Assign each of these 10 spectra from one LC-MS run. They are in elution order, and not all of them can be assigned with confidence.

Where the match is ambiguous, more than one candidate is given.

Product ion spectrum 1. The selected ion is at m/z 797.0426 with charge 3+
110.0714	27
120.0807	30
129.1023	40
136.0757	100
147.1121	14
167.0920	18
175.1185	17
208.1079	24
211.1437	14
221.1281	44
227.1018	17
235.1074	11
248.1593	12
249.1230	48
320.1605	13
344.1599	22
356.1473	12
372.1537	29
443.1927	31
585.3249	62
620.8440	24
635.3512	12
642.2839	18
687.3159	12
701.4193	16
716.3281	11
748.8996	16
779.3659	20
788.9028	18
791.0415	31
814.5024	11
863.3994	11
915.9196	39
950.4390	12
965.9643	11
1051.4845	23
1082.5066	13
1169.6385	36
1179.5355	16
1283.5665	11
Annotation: 175.1185 -> y1+ +R | 863.3994 -> y8+ | 950.4390 -> y9+ +S | 1051.4845 -> y10+ +T | 1179.5355 -> y11+ +Q | 687.3159 -> y13++ +GH | 779.3659 -> y15++ +LA | 915.9196 -> y17++ +SE(cam) | 1082.5066 -> y20++ +YAV | 208.1079 -> b2-H2O+ | 372.1537 -> b3-NH3+ | 443.1927 -> b4-NH3+ | 791.0415 -> prec-H2O+++ | 235.1074 -> internal YA | 110.0714 -> imm H | 136.0757 -> imm Y
Putative IDs:
1. QPYAVSE(cam)LAGHQTSAESWGTGR 0.25
2. QPYAVSELAGH(cam)QTSAESWGTGR 0.10
The peaks do not settle the modification site.

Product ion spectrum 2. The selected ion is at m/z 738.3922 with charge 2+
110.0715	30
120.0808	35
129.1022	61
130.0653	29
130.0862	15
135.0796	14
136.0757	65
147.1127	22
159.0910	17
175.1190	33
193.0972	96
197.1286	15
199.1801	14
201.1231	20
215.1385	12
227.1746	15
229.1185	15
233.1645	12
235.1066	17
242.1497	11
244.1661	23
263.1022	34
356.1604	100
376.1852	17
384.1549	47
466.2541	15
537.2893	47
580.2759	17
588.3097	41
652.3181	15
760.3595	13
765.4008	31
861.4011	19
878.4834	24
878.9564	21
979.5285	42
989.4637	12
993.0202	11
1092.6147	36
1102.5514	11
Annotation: 175.1190 -> y1+ +R | 466.2541 -> y4+ +PGH | 537.2893 -> y5+ +A | 652.3181 -> y6+ +D | 765.4008 -> y7+ +I | 878.4834 -> y8+ +I | 979.5285 -> y9+ +T | 1092.6147 -> y10+ +I | 384.1549 -> b2+ +(cam)-YY | 580.2759 -> b4-H2O+ | 193.0972 -> a1+ | 356.1604 -> a2+ | 197.1286 -> internal IT-H2O | 199.1801 -> internal II-CO | 201.1231 -> internal ID-CO | 215.1385 -> internal IT | 227.1746 -> internal II | 229.1185 -> internal ID | 110.0715 -> imm H | 136.0757 -> imm Y
Putative IDs:
1. (cam)-YYITIIDAPGHR 0.30

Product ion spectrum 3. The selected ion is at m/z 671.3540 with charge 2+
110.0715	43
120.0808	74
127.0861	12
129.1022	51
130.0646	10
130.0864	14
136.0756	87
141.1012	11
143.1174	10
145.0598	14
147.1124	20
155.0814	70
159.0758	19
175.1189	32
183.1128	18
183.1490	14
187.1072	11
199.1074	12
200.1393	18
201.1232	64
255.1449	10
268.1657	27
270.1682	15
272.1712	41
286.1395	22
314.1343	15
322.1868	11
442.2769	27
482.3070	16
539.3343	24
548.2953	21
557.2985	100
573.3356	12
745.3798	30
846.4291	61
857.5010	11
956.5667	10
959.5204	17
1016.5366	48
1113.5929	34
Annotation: 175.1189 -> y1+ +R | 272.1712 -> y2+ +P | 573.3356 -> y5+ +TTV | 745.3798 -> y6+ +D(cam) | 846.4291 -> y7+ +T | 959.5204 -> y8+ +L | 1016.5366 -> y9+ +G | 1113.5929 -> y10+ +P | 557.2985 -> y10++ | 255.1449 -> y2-NH3+ | 548.2953 -> y10-H2O++ | 201.1232 -> a2+ | 127.0861 -> internal PG-CO | 155.0814 -> internal PG | 268.1657 -> internal IPG
Putative IDs:
1. DIPGLTD(cam)TTVPR 0.90
Modifications: carbamidomethylation on D7
Calculated mass: 1340.6936 Da
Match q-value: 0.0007
Order taken from the database: D1-I2, T8-V10

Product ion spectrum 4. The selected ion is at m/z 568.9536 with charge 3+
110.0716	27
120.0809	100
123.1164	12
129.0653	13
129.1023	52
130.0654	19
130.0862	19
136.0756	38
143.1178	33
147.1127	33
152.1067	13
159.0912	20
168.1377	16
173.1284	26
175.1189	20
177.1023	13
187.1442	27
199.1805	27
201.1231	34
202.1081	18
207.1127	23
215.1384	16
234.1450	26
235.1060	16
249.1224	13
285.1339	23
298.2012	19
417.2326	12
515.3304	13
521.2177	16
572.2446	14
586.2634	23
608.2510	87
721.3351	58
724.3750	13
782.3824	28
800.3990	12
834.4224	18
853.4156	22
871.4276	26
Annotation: 147.1127 -> y1+ +K | 234.1450 -> y2+ +S | 521.2177 -> y4+ +DD(cam) | 608.2510 -> y5+ +S | 721.3351 -> y6+ +L | 834.4224 -> y7+ +L | 285.1339 -> b2+ +FH | 586.2634 -> b5+ +TEA | 800.3990 -> b7+ +LT | 871.4276 -> b8+ +A | 129.1023 -> y1-H2O+ | 130.0862 -> y1-NH3+ | 782.3824 -> b7-H2O+ | 853.4156 -> b8-H2O+ | 173.1284 -> internal LS-CO | 187.1442 -> internal LT-CO | 201.1231 -> internal LS | 215.1384 -> internal LT | 110.0716 -> imm H | 120.0809 -> imm F
Putative IDs:
1. FHTEALTALLSDD(cam)SK 0.35
2. FHTEALTALLSD(cam)DSK 0.35
The peaks do not settle the modification site.

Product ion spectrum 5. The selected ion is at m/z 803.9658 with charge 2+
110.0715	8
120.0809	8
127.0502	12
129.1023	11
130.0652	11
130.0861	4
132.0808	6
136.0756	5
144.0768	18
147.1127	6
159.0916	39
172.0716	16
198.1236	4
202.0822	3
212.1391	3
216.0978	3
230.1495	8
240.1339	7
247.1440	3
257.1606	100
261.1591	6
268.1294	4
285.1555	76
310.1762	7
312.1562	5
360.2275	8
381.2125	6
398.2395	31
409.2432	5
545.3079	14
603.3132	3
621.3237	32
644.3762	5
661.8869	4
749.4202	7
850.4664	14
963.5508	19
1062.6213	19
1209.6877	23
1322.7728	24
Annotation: 147.1127 -> y1+ +K | 310.1762 -> y2+ +Y | 409.2432 -> y3+ +V | 621.3237 -> y5+ +PD | 749.4202 -> y6+ +K | 850.4664 -> y7+ +T | 963.5508 -> y8+ +I | 1062.6213 -> y9+ +V | 1209.6877 -> y10+ +F | 1322.7728 -> y11+ +L | 661.8869 -> y11++ | 172.0716 -> b1+ +(cam)-N | 285.1555 -> b2+ +I | 398.2395 -> b3+ +L | 545.3079 -> b4+ +F | 644.3762 -> b5+ +V | 129.1023 -> y1-H2O+ | 130.0861 -> y1-NH3+ | 603.3132 -> y5-H2O+ | 268.1294 -> b2-NH3+ | 381.2125 -> b3-NH3+ | 144.0768 -> a1+ | 257.1606 -> a2+ | 212.1391 -> internal TK-H2O | 230.1495 -> internal TK | 247.1440 -> internal FV | 261.1591 -> internal LF | 312.1562 -> internal PDV | 360.2275 -> internal LFV | 120.0809 -> imm F | 136.0756 -> imm Y
Putative IDs:
1. (cam)-NILFVITKPDVYK 0.85
Modifications: carbamidomethylation on the N-terminus
Calculated mass: 1605.9130 Da
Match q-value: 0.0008
Order taken from the database: P9-D10

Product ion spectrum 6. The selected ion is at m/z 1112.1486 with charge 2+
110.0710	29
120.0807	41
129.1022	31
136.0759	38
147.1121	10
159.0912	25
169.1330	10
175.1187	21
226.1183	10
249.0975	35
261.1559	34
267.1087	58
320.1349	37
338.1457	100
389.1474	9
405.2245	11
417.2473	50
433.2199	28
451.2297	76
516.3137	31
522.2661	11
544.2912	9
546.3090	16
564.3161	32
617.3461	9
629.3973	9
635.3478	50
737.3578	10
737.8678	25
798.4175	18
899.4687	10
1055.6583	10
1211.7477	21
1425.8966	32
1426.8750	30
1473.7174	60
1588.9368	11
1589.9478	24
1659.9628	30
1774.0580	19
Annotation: 147.1121 -> y1+ +K | 261.1559 -> y2+ +N | 417.2473 -> y4+ +GV | 516.3137 -> y5+ +V | 629.3973 -> y6+ +I | 1055.6583 -> y9+ +K(cam)QL | 1211.7477 -> y11+ +GV | 1425.8966 -> y13+ +TL | 1588.9368 -> y14+ +Y | 1659.9628 -> y15+ +A | 267.1087 -> b2+ +EH | 338.1457 -> b3+ +A | 451.2297 -> b4+ +L | 564.3161 -> b5+ +L | 635.3478 -> b6+ +A | 798.4175 -> b7+ +Y | 899.4687 -> b8+ +T | 129.1022 -> y1-H2O+ | 249.0975 -> b2-H2O+ | 320.1349 -> b3-H2O+ | 433.2199 -> b4-H2O+ | 546.3090 -> b5-H2O+ | 617.3461 -> b6-H2O+ | 110.0710 -> imm H | 136.0759 -> imm Y
Putative IDs:
1. EHALLAYTLGVK(cam)QLIVGVNK 0.70

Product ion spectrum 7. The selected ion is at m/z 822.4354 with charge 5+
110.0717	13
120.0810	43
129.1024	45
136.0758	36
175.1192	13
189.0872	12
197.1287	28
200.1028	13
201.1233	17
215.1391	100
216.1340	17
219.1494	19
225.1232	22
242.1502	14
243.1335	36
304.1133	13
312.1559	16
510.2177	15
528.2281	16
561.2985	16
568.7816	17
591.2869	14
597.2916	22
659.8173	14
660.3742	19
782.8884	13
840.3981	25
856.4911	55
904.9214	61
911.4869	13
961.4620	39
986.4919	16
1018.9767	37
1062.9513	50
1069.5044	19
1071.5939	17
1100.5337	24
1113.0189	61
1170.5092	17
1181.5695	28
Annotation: none made
Putative IDs: not identified

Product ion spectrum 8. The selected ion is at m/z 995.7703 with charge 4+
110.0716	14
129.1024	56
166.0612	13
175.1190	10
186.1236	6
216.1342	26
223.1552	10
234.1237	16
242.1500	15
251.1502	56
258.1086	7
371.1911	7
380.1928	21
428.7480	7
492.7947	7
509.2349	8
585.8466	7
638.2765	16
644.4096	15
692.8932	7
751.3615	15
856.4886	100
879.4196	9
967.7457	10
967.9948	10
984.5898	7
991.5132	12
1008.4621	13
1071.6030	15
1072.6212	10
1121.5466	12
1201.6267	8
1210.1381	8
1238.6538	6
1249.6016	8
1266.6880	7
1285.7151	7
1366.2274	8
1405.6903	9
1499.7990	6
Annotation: 175.1190 -> y1+ +R | 644.4096 -> y6+ | 856.4886 -> y8+ +PD | 428.7480 -> y8++ | 984.5898 -> y9+ +K | 492.7947 -> y9++ | 585.8466 -> y11++ +VS | 1285.7151 -> y12+ +D | 692.8932 -> y13++ +V | 1499.7990 -> y14+ +D | 1210.1381 -> y21++ | 1366.2274 -> y24++ +AQI | 251.1502 -> b2+ +LH | 380.1928 -> b3+ +E | 509.2349 -> b4+ +E | 638.2765 -> b5+ +E | 751.3615 -> b6+ +I | 879.4196 -> b7+ +Q | 1008.4621 -> b8+ +E | 1121.5466 -> b9+ +L | 1249.6016 -> b10+ +Q | 1405.6903 -> b23++ | 1201.6267 -> y21-NH3++ | 223.1552 -> a2+ | 216.1342 -> internal SK | 242.1500 -> internal IQ | 258.1086 -> internal QE | 371.1911 -> internal EIQ | 110.0716 -> imm H
Putative IDs:
1. LHEEEIQELQAQIQEQH(cam)VQIDVDVSKPDLTAALR 0.45
2. LHEEEIQELQAQIQE(cam)QHVQIDVDVSKPDLTAALR 0.15
The peaks do not settle the modification site.

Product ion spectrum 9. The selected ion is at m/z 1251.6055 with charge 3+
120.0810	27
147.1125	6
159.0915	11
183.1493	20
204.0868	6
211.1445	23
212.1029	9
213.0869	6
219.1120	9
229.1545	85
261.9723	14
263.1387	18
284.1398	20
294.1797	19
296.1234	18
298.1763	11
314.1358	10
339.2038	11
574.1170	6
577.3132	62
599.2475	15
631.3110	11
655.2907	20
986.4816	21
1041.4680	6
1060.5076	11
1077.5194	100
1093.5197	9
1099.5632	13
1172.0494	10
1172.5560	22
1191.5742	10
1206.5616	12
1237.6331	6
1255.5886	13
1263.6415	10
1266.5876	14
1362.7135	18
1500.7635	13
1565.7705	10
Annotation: 147.1125 -> y1+ +K | 294.1797 -> y2+ +F | 577.3132 -> y4+ +PW | 1077.5194 -> y9+ | 1206.5616 -> y10+ +E | 1263.6415 -> b11+ | 1362.7135 -> b12+ +V | 1060.5076 -> y9-NH3+ | 339.2038 -> b3-NH3+ | 183.1493 -> internal PI-CO | 211.1445 -> internal PI | 212.1029 -> internal NP | 213.0869 -> internal PD | 219.1120 -> internal AF | 284.1398 -> internal PW | 296.1234 -> internal PDT-H2O | 298.1763 -> internal PIS | 314.1358 -> internal PDT | 631.3110 -> internal PDTVAF | 120.0810 -> imm F | 159.0915 -> imm W
Putative IDs:
1. (cam)-KIGYNPDTVAFVPISGWNGDNMLEPSANMPWFK 0.20
2. K(cam)IGYNPDTVAFVPISGWNGDNMLEPSANMPWFK 0.15
The peaks do not settle the modification site.

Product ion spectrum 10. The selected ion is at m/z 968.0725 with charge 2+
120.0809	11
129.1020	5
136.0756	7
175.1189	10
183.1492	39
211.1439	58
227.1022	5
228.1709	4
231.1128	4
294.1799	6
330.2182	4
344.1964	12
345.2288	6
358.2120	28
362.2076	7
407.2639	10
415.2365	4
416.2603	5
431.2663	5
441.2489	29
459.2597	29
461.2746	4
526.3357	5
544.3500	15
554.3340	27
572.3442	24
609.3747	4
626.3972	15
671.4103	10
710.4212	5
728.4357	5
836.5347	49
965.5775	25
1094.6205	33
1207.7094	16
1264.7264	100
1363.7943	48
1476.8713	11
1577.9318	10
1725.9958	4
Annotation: 175.1189 -> y1+ +R | 416.2603 -> y4+ +AGI | 626.3972 -> y6+ +PL | 836.5347 -> y8+ +PL | 965.5775 -> y9+ +E | 1094.6205 -> y10+ +E | 1207.7094 -> y11+ +L | 1264.7264 -> y12+ +G | 1363.7943 -> y13+ +V | 1476.8713 -> y14+ +L | 1577.9318 -> y15+ +T | 211.1439 -> b2+ +PL | 358.2120 -> b3+ +F | 459.2597 -> b4+ +T | 572.3442 -> b5+ +L | 671.4103 -> b6+ +V | 728.4357 -> b7+ +G | 609.3747 -> y6-NH3+ | 441.2489 -> b4-H2O+ | 554.3340 -> b5-H2O+ | 710.4212 -> b7-H2O+ | 183.1492 -> a2+ | 330.2182 -> a3+ | 431.2663 -> a4+ | 544.3500 -> a5+ | 227.1022 -> internal EP | 344.1964 -> internal LFT-H2O | 362.2076 -> internal LFT | 461.2746 -> internal FTLV | 120.0809 -> imm F
Putative IDs:
1. PLFTLVGLEEPLPLAGIR 0.99
Modifications: none
Calculated mass: 1934.1241 Da
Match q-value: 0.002
Order taken from the database: P1-L2, P11-L12, P13-L14, A15-I17

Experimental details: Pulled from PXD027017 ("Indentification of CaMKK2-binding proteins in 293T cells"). This one is from Homo sapiens. Sample conditions: strain: HEK293T; material: cells; genotype: Flag empty vector; treatment: pull-down control (Flag empty vector); extract: anti-Flag immunoprecipitate. Digest: trypsin. MS2 spectra: HCD, acquired on Q Exactive.